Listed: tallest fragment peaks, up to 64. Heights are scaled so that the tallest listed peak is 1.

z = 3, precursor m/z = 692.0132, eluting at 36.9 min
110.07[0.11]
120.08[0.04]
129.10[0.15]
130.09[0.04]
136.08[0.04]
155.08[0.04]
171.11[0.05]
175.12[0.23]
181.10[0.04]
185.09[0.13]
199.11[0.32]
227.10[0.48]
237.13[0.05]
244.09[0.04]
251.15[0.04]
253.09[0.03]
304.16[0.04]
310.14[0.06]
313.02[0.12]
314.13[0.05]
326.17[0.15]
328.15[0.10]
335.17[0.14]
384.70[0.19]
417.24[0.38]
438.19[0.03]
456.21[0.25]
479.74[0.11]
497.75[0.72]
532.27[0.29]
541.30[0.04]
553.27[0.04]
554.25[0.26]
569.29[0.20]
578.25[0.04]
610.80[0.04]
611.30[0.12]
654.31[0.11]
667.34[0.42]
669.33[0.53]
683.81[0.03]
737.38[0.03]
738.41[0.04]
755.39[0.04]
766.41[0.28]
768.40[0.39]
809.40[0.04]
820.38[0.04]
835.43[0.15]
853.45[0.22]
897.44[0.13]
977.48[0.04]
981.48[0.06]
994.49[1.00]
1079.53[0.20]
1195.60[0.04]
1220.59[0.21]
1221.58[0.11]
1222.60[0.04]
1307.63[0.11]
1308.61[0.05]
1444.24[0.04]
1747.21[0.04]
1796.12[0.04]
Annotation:
immonium H: 110.07
PT-CO internal: 171.11
y1+: 175.12
PT-H2O internal: 181.10
SP internal: 185.09
PT internal: 199.11
PE internal: 227.10
VH internal: 237.13
HD internal: 253.09
y2+: 304.16
PTE-H2O internal: 310.14
SPE internal: 314.13
PEV internal: 326.17
PTE internal: 328.15
y5++: 335.17
y6++: 384.70
y3+: 417.24
PTEQ internal: 456.21
y8++: 497.75
y4+: 532.27
y9-H2O++: 553.27
PTEQL internal: 569.29
y10++: 610.80
y11++: 654.31
y5+: 669.33
y6+: 768.40
b15-H2O++: 820.38
y7+: 897.44
y8-NH3+: 977.48
y8+: 994.49
y10+: 1220.59
y11+: 1307.63
Candidate peptides: {"(+42.01)-GPTEQLVSPEPEVHDIER": "90%"}
Formula: C89H140N24O33; Monoisotopic mass: 2073.0015 Da; Precursor error: +7.9 ppm; Bonds covered: 10 of 17; Source protein: Protein phosphatase 1A (PPM1A, P35813); Position in protein: 209-226; Stretches of unproven order: G1-V7, P9-E10

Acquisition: The sample was sourced from Homo sapiens. Enzyme: trypsin. Acquired with HCD fragmentation.